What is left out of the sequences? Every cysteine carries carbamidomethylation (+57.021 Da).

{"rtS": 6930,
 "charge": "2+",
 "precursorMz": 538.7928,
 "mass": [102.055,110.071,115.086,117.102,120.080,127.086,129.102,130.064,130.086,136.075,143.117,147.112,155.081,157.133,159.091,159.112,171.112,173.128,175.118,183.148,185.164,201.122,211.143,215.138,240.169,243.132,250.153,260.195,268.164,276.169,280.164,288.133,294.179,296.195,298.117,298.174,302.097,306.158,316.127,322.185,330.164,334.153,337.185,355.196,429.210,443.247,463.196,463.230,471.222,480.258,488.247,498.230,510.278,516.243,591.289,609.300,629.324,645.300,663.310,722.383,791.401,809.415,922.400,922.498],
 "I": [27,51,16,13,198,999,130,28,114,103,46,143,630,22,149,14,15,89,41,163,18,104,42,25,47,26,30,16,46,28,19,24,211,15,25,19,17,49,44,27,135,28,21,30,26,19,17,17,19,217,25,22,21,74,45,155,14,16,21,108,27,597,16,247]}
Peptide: GPISIEWFK (confident, 99%)
Formula: C53H77N11O13
Error: +0.8 ppm
Cleavages seen: 8 of 8
Neutral mass: 1075.571 Da
Order not fixed by the main ion series: none
Fragment ions:
147.112,y1
294.179,y2
480.258,y3
609.300,y4
722.383,y5
809.415,y6
922.498,y7
510.278,y8^2+
155.081,b2
268.164,b3
355.196,b4
129.102,y1-H2O
130.086,y1-NH3
276.169,y2-H2O
463.230,y3-NH3
591.289,y4-H2O
791.401,y6-H2O
250.153,b3-H2O
337.185,b4-H2O
127.086,a2
240.169,a3
173.128,int(IS-CO)
183.148,int(PI-CO)
201.122,int(IS)
211.143,int(PI)
215.138,int(IE-CO)
243.132,int(IE)
280.164,int(PIS-H2O)
288.133,int(EW-CO)
298.117,int(EW-H2O)
298.174,int(PIS)
306.158,int(WF-CO)
316.127,int(EW)
330.164,int(SIE)
334.153,int(WF)
429.210,int(IEW)
443.247,int(ISIE)
463.196,int(EWF)
516.243,int(SIEW)
102.055,immonium E
120.080,immonium F
159.091,immonium W

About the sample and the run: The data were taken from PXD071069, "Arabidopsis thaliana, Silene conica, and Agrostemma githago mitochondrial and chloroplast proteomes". Sample conditions: organism: Arabidopsis thaliana; strain: Col-0; material: purified chloroplasts from rosette leaves; time: about 9 weeks after sowing; medium: potting mix, short day (10 h light); extract: PreOmics iST lysis, S-trap tryptic digest. Enzymatic digestion was performed using trypsin. The spectra come from Q Exactive HF, and fragmentation was by HCD.